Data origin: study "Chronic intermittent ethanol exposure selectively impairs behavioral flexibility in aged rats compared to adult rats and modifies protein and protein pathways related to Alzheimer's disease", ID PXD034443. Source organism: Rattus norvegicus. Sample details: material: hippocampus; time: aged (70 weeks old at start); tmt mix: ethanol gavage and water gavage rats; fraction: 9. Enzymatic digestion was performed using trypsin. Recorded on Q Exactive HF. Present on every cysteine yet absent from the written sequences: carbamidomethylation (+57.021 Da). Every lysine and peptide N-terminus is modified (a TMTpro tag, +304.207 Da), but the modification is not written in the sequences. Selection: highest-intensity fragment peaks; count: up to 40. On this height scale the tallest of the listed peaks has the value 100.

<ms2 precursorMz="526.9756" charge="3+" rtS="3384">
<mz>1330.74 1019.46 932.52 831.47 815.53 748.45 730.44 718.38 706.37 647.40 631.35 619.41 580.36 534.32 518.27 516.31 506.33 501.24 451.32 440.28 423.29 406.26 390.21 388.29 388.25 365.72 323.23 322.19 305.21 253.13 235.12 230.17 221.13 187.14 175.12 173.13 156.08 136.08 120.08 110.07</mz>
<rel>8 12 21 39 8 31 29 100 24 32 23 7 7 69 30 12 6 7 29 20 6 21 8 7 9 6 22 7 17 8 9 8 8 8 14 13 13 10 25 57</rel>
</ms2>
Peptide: TQLTISIQNTR
Certainty: 99%
Mods: only the fixed ones
Calculated mass: 1577.9062 Da
Precursor error: -0.8 ppm
Protein's organism: Rattus norvegicus
Order not fixed by the main ion series: N9-T10
Ions assigned:
175.12	y1+
305.21	cleaved tag
390.21	y3+
406.26	b1+
501.24	y4-NH3+
506.33	a2+
516.31	b2-H2O+
518.27	y4+
534.32	b2+
619.41	a3+
631.35	y5+
647.40	b3+
718.38	y6+
730.44	b4-H2O+
748.45	b4+
831.47	y7+
932.52	y8+